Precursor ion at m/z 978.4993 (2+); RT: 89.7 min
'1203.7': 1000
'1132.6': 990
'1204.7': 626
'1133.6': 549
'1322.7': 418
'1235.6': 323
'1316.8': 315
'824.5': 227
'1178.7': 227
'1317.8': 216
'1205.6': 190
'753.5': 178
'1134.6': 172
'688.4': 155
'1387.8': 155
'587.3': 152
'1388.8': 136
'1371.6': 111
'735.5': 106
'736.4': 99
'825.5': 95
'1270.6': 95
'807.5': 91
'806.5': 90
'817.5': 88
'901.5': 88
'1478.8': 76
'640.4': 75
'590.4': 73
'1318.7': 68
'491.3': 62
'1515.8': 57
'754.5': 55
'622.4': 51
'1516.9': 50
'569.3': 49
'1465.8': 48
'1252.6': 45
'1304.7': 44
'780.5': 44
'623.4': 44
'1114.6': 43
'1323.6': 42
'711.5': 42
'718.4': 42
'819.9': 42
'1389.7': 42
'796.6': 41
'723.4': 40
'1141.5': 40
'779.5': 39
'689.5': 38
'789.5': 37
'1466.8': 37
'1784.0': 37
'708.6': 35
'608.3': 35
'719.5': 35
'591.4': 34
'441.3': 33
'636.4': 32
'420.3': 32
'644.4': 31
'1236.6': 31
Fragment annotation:
| m/z | ion |
|---|---|
| 420.3 | y4 |
| 491.3 | y5 |
| 590.4 | y6 |
| 689.5 | y7 |
| 1132.6 | y11 |
| 1203.7 | y12 |
| 1316.8 | y13 |
| 1387.8 | y14 |
| 1515.8 | y15 |
| 901.5 | y18++ |
| 441.3 | b5 |
| 569.3 | b6 |
| 640.4 | b7 |
| 753.5 | b8 |
| 824.5 | b9 |
| 1465.8 | b15 |
| 1114.6 | y11-H2O |
| 1784.0 | y18-H2O |
| 622.4 | b7-H2O |
| 735.5 | b8-H2O |
| 806.5 | b9-H2O |
| 807.5 | b9-NH3 |
| 796.6 | a9 |
| 591.4 | y6 isotope |
| 754.5 | b8 isotope |
| 825.5 | b9 isotope |
| 1133.6 | y11 isotope |
| 1204.7 | y12 isotope |
| 1317.8 | y13 isotope |
| 1388.8 | y14 isotope |
| 1466.8 | b15 isotope |
| 1516.9 | y15 isotope |
Possible peptides:
  GPASQQAIAPTNMVVATGDK	confident
PTMs: none
Formula: C82H138N24O29S
Explained intensity: 66%
Organism: Bdellovibrio bacteriovorus
Measured neutral mass: 1954.984 Da

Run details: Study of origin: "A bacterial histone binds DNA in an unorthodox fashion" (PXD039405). Sample details: organism: Bdellovibrio bacteriovorus; material: cells; extract: sucrose gradient top fraction (soluble cytosolic proteins); method: LTQ Orbitrap Velos, CID, 120 min stepped gradient. Proteins were subjected to digestion with trypsin. Tandem mass spectra were obtained by CID. Low-resolution MS/MS; allow 0.5 m/z on fragment masses.